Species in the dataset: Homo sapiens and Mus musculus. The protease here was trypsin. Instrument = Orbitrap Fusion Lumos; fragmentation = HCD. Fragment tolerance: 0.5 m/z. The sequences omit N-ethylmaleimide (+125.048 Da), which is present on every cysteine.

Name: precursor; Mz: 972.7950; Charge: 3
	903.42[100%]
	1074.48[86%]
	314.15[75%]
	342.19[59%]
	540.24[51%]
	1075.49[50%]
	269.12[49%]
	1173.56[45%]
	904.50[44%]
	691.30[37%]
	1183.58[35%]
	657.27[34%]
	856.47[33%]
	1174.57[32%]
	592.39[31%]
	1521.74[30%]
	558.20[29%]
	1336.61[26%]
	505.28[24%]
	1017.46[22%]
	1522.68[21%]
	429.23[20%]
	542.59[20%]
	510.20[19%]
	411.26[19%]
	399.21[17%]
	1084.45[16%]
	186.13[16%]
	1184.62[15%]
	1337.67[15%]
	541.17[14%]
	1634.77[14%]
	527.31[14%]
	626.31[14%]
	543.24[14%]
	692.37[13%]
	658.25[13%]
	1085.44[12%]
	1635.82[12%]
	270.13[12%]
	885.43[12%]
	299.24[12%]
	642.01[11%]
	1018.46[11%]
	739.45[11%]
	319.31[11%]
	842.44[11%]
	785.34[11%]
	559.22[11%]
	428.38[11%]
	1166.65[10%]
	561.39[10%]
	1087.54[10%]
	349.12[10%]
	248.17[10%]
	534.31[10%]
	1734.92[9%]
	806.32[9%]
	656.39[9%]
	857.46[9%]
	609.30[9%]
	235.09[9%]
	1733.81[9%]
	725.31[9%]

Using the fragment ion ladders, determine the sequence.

Precursor m/z 972.7950, charge 3+, neutral mass 2915.363 Da.

From a start of water plus a proton (19.018), the y ions read from the C-terminal end:
y2 248.17: +229.15 = a gap, perhaps D + N, or K/Q + T
y3 319.31: +71.14 = A
y? 505.28: +185.97 = a gap, perhaps W, or A + D, or E + G, or S + V
y? 691.30: +186.02 = a gap, perhaps W, or A + D, or E + G, or S + V
y? 806.32: +115.02 = D
y? 903.42: +97.10 = P
y? 1017.46: +114.04 = N
y? 1074.48: +57.02 = G
y? 1173.56: +99.08 = V
y? 1336.61: +163.05 = Y
y? 1521.74: +185.13 = a gap, perhaps A + N, or G + K/Q
y? 1634.77: +113.03 = L/I
y? 1733.81: +99.04 = V
From: last y ion; to: whole peptide (MH+); difference: 1182.56 = a stretch that the mass alone does not identify

Start at 1.007 (a proton) and follow the b series from the N-terminus:
b2 342.19: +341.18 = a gap, perhaps C(+125.05) + L/I
b3 429.23: +87.04 = S
b4 558.20: +128.97 = E
b5 657.27: +99.07 = V
b6 785.34: +128.07 = K/Q
b7 856.47: +71.13 = A
b? 1084.45: +227.98 = a stretch that the mass alone does not identify
b? 1183.58: +99.13 = V

Reading, N- to C-terminus: [gap 341.18]SEV(K/Q)A[gap 227.98]VVL[gap 185.13]YVGNPD[gap 186.02][gap 185.97]A[gap 229.15] (unresolved stretches are given as masses). Mass does not tell L from I, so L stands for either.

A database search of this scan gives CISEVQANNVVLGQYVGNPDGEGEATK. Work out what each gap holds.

Gap 341.18 -> C(nem)I (341.141)
Gap 227.98 -> NN (228.086)
Gap 185.13 -> GQ (185.080)
Gap 186.02 -> GE (186.064)
Gap 185.97 -> GE (186.064)
Gap 229.15 -> TK (229.143)
Its calculated mass is 2915.361 Da, and the precursor gives 2915.363.

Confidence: 0.99
Annotated peaks: 248.17 (y2) | 314.15 (a2) | 319.31 (y3) | 342.19 (b2) | 411.26 (b3-H2O) | 429.23 (b3) | 505.28 (y5) | 540.24 (b4-H2O) | 541.17 (b4-H2O isotope) | 558.20 (b4) | 559.22 (b4 isotope) | 592.39 (b10++) | 642.01 (b11++) | 657.27 (b5) | 658.25 (b5 isotope) | 691.30 (y7) | 692.37 (y7 isotope) | 785.34 (b6) | 806.32 (y8) | 856.47 (b7) | 857.46 (b7 isotope) | 885.43 (y9-H2O) | 903.42 (y9) | 904.50 (y9 isotope) | 1017.46 (y10) | 1018.46 (y10 isotope) | 1074.48 (y11) | 1075.49 (y11 isotope) | 1084.45 (b9) | 1085.44 (b9 isotope) | 1173.56 (y12) | 1174.57 (y12 isotope) | 1183.58 (b10) | 1184.62 (b10 isotope) | 1336.61 (y13) | 1337.67 (y13 isotope) | 1521.74 (y15) | 1522.68 (y15 isotope) | 1634.77 (y16) | 1635.82 (y16 isotope) | 1733.81 (y17) | 1734.92 (y17 isotope)